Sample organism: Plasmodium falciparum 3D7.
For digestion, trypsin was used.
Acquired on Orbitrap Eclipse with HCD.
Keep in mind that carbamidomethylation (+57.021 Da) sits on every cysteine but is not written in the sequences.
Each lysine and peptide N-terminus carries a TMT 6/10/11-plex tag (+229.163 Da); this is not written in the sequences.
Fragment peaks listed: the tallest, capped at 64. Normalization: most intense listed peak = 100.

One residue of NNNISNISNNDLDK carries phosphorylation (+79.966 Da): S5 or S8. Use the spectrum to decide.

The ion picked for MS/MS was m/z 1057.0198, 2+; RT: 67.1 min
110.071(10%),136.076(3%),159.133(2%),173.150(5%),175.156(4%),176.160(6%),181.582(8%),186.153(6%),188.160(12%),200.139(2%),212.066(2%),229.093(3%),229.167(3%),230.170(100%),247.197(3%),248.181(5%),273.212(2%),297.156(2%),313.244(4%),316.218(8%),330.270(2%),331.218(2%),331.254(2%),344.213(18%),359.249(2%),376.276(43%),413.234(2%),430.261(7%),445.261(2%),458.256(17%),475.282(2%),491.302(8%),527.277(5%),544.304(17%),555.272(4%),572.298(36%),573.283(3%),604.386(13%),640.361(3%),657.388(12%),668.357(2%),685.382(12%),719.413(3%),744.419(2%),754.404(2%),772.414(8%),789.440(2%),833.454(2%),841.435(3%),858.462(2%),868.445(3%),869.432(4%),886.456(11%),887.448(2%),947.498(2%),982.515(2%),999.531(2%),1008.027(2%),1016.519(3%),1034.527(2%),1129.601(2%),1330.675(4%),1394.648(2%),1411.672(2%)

Modification at S8 explains b5 at 772.414 and b6 at 886.456; modification at S5 does not. It sits on S8: NNNISNIS(ph)NNDLDK.

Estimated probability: 99%
Assigned peaks: cleaved tag (230.170) | y1 (376.276) | b3 (572.298) | b1 (344.213) | b2 (458.256) | a3 (544.304) | y3 (604.386) | a4 (657.388) | b4 (685.382) | b6 (886.456) | y2 (491.302) | a1 (316.218) | b5 (772.414) | a2 (430.261) | y10-H3PO4 (1330.675) | b3-NH3 (555.272) | b6-NH3 (869.432) | NN internal (229.093) | y7-H3PO4 (1016.519) | y4 (719.413) | b6-H2O (868.445) | a6 (858.462) | precursor-H3PO4++ (1008.027) | y6 (947.498) | y8-H3PO4 (1129.601) | y5 (833.454) | b4-NH3 (668.357) | b7-NH3 (982.515) | y1-NH3 (359.249) | b11-H3PO4 (1411.672) | a5 (744.419) | b5-H2O (754.404)